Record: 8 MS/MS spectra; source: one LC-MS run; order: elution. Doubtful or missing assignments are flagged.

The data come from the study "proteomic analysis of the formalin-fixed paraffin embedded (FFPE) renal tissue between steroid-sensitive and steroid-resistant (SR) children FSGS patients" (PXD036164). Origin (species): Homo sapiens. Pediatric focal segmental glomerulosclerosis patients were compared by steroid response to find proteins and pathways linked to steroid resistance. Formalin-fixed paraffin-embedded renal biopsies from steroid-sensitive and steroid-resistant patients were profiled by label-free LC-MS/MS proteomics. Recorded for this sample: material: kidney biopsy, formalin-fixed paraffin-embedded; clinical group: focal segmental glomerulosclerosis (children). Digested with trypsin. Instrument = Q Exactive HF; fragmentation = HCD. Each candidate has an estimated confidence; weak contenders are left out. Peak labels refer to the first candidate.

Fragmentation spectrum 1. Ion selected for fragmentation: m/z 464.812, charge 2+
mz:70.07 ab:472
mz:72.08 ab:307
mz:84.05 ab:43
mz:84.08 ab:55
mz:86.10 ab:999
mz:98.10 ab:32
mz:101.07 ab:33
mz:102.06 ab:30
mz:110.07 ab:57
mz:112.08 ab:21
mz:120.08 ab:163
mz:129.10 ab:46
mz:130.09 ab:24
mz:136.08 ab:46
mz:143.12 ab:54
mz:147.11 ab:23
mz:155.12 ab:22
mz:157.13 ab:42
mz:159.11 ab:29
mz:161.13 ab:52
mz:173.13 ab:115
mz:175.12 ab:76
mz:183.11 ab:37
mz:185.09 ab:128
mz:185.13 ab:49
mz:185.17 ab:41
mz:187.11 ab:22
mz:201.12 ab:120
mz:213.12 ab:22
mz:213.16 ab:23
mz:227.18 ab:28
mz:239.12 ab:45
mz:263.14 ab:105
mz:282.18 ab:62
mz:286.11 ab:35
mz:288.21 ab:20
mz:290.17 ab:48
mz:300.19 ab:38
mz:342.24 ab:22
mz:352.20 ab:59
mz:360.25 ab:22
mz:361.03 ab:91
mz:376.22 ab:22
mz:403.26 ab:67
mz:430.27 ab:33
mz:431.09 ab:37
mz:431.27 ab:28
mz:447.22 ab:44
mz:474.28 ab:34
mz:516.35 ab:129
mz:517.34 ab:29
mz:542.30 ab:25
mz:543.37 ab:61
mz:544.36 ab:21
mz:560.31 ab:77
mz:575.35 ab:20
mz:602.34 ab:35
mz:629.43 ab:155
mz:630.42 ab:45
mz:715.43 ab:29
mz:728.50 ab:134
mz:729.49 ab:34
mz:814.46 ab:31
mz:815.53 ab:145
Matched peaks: 147.11 y1 +K, 290.17 y2 +E[+14.0157], 403.26 y3 +L, 516.35 y4 +L, 629.43 y5 +L, 728.50 y6 +V, 815.53 y7 +S, 201.12 b2 +LS, 300.19 b3 +V, 129.10 y1-H2O, 130.09 y1-NH3, 183.11 b2-H2O, 282.18 b3-H2O, 173.13 a2, 159.11 SV-CO internal, 185.17 VL-CO internal, 187.11 SV internal, 213.16 VL internal, 227.18 LL internal, 72.08 Imm-V, 84.08 Imm-K-NH3, 86.10 Imm-L/I
Interpretation: LSVLLLE[+14.0157]K
Probability: 0.85
Alternative assignments: LSVLLLEK[+14.0157] - 0.05
The peaks do not settle the modification site.

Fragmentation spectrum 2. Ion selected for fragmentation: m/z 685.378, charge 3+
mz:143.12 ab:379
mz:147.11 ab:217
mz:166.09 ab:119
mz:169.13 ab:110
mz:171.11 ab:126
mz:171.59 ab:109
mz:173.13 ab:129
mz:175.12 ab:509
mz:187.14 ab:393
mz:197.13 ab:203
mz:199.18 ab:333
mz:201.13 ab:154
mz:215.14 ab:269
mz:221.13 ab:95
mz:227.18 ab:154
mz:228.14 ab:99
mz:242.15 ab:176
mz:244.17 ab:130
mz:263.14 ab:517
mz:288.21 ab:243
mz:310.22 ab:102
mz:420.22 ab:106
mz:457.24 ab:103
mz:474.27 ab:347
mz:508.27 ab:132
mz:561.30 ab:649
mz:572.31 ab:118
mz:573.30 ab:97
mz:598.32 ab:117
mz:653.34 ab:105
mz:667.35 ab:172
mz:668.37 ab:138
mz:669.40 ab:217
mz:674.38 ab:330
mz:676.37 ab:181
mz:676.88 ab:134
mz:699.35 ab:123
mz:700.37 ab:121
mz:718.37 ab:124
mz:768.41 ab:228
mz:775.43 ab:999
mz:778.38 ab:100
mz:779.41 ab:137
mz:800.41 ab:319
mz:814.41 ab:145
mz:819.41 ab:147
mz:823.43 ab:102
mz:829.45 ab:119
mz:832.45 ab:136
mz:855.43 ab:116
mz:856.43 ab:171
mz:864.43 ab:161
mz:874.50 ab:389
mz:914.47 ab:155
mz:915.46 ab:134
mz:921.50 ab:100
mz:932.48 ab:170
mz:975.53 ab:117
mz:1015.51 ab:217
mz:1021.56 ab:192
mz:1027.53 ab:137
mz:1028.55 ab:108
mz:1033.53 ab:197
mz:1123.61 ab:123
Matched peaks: 175.12 y1 +R, 288.21 y2 +L, 474.27 y4 +GE, 561.30 y5 +S, 674.38 y6 +L, 775.43 y7 +T, 874.50 y8 +V, 1021.56 y9 +F, 718.37 b6, 819.41 b7 +T, 932.48 b8 +L, 1033.53 b9 +T, 457.24 y4-NH3, 914.47 b8-H2O, 915.46 b8-NH3, 1015.51 b9-H2O, 508.27 b9-H2O++
Interpretation: IK[+14.0157]NM[+15.9949]NSTLTFVTLSGELR
Probability: 0.80
Alternative assignments: another sequence or form - 0.20

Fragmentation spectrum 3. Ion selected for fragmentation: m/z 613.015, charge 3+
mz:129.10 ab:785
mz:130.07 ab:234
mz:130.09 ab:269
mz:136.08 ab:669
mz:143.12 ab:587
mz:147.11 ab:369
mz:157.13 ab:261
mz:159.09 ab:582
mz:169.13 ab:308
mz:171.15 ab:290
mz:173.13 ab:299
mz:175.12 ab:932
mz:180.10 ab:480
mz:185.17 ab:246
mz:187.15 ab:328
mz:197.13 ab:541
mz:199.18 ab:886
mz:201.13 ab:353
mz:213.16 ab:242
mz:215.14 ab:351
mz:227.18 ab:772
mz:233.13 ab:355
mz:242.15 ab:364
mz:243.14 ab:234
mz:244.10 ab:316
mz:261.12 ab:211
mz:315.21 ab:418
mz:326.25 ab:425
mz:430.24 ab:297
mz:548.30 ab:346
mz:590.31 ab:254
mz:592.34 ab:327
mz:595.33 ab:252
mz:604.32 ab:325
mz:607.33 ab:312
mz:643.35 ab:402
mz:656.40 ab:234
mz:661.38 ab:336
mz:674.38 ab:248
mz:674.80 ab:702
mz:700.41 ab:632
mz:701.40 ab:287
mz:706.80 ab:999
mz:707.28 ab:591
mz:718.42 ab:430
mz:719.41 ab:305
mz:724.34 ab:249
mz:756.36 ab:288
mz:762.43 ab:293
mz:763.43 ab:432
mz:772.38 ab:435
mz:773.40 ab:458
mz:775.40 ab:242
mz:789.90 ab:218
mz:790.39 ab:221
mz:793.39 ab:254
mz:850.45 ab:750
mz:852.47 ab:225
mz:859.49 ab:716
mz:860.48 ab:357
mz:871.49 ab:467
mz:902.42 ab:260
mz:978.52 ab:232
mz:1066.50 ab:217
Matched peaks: 147.11 y1 +K, 548.30 y5, 661.38 y6 +I, 762.43 y7 +T, 859.49 y8 +P, 430.24 y8++, 718.42 b6, 978.52 b8 +PY, 129.10 y1-H2O, 130.09 y1-NH3, 700.41 b6-H2O, 701.40 b6-NH3, 607.33 p-NH3+++, 136.08 Imm-Y
Interpretation: FK[+14.0157]VDLTPYPTISSINK
Probability: 0.30
Alternative assignments: FKVD[+14.0157]LTPYPTISSINK - 0.10; another sequence or form - 0.60
The peaks do not settle the modification site.

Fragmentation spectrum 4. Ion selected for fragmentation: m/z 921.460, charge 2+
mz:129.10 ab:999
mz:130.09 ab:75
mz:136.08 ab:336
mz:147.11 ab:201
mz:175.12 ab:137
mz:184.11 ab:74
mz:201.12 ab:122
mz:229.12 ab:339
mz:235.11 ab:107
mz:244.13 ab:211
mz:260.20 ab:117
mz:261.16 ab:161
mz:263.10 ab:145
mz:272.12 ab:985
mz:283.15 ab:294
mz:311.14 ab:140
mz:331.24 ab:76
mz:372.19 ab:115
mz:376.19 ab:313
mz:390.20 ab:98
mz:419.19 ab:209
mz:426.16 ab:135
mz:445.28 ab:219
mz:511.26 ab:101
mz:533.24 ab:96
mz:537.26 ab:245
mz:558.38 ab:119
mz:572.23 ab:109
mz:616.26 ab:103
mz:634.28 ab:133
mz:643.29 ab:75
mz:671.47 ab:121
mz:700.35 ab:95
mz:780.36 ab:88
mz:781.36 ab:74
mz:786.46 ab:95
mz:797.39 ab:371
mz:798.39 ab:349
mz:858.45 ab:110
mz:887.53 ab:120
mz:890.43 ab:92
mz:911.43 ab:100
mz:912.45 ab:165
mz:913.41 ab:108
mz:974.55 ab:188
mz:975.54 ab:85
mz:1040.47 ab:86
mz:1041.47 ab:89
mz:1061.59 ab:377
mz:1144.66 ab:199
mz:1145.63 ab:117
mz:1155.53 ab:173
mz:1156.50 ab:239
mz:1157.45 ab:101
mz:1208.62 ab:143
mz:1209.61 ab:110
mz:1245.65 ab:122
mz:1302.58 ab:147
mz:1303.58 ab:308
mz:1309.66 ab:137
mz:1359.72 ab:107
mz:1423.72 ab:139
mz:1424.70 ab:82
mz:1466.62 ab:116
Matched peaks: 147.11 y1 +K, 260.20 y2 +L, 331.24 y3 +A, 445.28 y4 +N, 786.46 y7 +DLL, 887.53 y8 +T, 974.55 y9 +S, 1061.59 y10 +S, 1208.62 y11 +M[+15.9949], 1309.66 y12 +T, 1423.72 y13 +N, 272.12 b2 +[+57.0215]-VD, 419.19 b3 +F, 533.24 b4 +N, 634.28 b5 +T, 130.09 y1-NH3, 1359.72 y13-CH4SO, 616.26 b5-H2O, 129.10 a1, 244.13 a2, 912.45 p-H2O++, 201.12 DL-CO internal, 229.12 DL internal, 263.10 DF internal
Interpretation: [+57.0215]-VDFNTM[+15.9949]SSTDLLNALK
Probability: 0.70
Alternative assignments: another sequence or form - 0.30

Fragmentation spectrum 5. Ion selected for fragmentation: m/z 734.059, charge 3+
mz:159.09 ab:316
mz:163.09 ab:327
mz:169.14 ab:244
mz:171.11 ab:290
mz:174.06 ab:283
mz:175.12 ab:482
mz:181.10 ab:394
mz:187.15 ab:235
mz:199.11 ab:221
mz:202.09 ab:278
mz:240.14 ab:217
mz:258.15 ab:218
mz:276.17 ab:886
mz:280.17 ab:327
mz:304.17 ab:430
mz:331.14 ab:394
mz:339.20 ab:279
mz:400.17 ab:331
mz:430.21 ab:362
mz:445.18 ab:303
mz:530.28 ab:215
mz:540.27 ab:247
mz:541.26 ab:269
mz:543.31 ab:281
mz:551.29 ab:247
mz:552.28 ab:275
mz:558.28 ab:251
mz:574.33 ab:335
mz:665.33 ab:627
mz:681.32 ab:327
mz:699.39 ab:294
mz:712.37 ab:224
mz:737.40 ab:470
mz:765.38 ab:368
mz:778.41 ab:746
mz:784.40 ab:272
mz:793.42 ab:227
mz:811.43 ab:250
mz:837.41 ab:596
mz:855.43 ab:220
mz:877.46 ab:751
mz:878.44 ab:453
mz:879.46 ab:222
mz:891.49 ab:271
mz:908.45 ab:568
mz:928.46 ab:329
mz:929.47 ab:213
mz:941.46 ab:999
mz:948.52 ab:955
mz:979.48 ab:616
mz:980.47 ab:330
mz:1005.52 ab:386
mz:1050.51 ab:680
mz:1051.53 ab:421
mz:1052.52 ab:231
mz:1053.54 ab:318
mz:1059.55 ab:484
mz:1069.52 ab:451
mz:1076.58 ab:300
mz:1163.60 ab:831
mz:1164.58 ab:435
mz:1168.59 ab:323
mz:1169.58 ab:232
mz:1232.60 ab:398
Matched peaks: 551.29 y4, 665.33 y5 +N, 778.41 y6 +I, 891.49 y7 +I, 948.52 y8 +G, 1076.58 y9 +Q, 171.11 b2 +AV, 331.14 b3 +C[+57.0215], 430.21 b4 +V, 543.31 b5 +L, 699.39 b6 +K[+27.9949], 928.46 b9 +GDG, 1059.55 y9-NH3, 530.28 y9-NH3++, 877.46 y16-NH3++
Interpretation: AVC[+57.0215]VLK[+27.9949]GDGPVQGIINFEQK
Probability: 0.90
Alternative assignments: -

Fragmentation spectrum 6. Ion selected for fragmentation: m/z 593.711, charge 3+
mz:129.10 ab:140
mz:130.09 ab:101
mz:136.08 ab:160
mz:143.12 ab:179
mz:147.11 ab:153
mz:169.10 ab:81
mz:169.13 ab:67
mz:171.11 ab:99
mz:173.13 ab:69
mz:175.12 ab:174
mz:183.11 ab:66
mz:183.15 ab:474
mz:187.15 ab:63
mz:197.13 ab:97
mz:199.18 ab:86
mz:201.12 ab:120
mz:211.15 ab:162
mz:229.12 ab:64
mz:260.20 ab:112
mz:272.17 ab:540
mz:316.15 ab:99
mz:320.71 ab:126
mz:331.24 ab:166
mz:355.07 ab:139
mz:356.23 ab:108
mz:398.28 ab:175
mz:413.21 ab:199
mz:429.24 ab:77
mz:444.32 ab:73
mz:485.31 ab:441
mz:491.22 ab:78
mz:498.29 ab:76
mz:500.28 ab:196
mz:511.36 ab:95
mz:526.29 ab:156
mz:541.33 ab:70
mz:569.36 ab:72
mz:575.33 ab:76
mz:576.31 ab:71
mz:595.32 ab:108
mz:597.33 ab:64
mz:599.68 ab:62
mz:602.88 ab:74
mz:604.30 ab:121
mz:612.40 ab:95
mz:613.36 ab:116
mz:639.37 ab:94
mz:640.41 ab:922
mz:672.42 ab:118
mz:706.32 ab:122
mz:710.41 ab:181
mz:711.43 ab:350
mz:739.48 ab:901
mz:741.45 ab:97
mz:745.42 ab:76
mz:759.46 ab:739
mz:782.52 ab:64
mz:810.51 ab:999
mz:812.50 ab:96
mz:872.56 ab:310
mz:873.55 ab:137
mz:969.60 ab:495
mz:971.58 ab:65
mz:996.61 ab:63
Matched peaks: 147.11 y1 +K, 260.20 y2 +I, 331.24 y3 +A, 444.32 y4 +I, 759.46 y7 +SDI, 872.56 y8 +I, 969.60 y9 +P, 485.31 y9++, 171.11 b2 +VA, 398.28 b4 +AK[+28.0313], 511.36 b5 +L, 640.41 b6 +E, 320.71 b6++, 739.48 b7 +V, 810.51 b8 +A, 129.10 y1-H2O, 130.09 y1-NH3, 741.45 y7-H2O, 143.12 a2, 782.52 a8, 169.10 AP internal, 173.13 IS-CO internal, 183.11 IS-H2O internal, 183.15 PI-CO internal, 201.12 IS internal, 211.15 PI internal, 229.12 EV internal, 316.15 ISD internal, 429.24 ISDI internal, 526.29 PISDI internal, 639.37 PISDII internal
Interpretation: VAAK[+28.0313]LEVAPISDIIAIK
Probability: 0.85
Alternative assignments: another sequence or form - 0.15

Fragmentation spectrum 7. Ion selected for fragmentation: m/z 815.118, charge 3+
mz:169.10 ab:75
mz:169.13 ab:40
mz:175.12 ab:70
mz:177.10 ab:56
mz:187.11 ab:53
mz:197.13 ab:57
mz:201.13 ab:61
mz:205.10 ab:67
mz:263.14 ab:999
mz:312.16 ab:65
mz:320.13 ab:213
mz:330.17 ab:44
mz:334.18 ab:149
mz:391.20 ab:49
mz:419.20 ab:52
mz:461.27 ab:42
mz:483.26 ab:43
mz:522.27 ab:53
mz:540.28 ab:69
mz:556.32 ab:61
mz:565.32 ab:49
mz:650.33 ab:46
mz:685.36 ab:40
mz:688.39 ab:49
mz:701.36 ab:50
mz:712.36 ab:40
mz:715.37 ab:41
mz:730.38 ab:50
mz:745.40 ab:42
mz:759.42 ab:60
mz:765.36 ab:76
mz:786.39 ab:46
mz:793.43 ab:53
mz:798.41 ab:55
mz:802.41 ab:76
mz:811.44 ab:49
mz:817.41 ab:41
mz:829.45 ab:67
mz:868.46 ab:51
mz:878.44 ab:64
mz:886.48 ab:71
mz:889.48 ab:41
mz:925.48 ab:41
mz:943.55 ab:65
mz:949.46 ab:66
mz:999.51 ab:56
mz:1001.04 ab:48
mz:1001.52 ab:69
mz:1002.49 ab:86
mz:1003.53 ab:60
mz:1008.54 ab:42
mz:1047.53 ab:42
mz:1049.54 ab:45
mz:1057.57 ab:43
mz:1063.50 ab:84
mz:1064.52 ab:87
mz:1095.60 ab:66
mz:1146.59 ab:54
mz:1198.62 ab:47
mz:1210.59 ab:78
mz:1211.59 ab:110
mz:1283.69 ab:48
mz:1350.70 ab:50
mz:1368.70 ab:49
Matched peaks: 461.27 y4, 688.39 y6 +NL, 759.42 y7 +A, 1283.69 y12, 1001.04 y18++, 1057.57 y19++ +L, 201.13 b2 +IS, 330.17 b3 +E, 889.48 b8, 312.16 b3-H2O
Interpretation: ISELDAFLK[+14.0157]EPALNEANLSNLK
Probability: 0.20
Alternative assignments: ISELDAFLKEPALNE[+14.0157]ANLSNLK - 0.05; ISELDAFLKE[+14.0157]PALNEANLSNLK - 0.05; another sequence or form - 0.70
The peaks do not settle the modification site.

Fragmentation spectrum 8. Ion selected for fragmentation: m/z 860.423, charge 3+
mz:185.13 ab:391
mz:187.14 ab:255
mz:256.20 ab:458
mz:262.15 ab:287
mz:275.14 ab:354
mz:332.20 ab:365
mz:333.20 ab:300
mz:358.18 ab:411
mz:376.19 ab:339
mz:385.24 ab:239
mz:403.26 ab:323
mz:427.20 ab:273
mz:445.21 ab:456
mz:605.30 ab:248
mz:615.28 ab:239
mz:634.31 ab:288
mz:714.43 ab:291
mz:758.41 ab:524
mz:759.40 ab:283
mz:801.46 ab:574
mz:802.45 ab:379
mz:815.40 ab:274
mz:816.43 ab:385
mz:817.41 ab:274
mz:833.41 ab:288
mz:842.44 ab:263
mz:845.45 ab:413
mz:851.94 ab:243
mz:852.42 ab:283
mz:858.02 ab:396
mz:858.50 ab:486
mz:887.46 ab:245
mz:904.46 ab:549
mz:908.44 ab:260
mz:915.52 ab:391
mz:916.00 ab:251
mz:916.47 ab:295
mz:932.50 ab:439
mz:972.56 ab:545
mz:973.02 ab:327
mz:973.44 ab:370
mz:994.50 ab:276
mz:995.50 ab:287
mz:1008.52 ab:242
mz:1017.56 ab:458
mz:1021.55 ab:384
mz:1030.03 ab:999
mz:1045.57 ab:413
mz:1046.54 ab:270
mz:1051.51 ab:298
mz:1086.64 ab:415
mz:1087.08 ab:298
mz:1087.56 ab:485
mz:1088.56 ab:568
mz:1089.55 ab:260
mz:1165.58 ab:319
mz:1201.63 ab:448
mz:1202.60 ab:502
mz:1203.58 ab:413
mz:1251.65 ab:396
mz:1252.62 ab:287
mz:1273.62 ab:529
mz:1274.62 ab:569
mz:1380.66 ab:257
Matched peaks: 833.41 y7, 904.46 y8 +A, 1088.56 y10 +AL, 1251.65 y11 +Y, 1380.66 y12 +E, 275.14 b2 +[+27.9949]-VF, 376.19 b3 +T, 908.44 b9, 815.40 y7-H2O, 358.18 b3-H2O, 445.21 b4-H2O
Interpretation: [+27.9949]-VFTSSTISGGYAEYALAADHTVYK
Probability: 0.40
Alternative assignments: another sequence or form - 0.60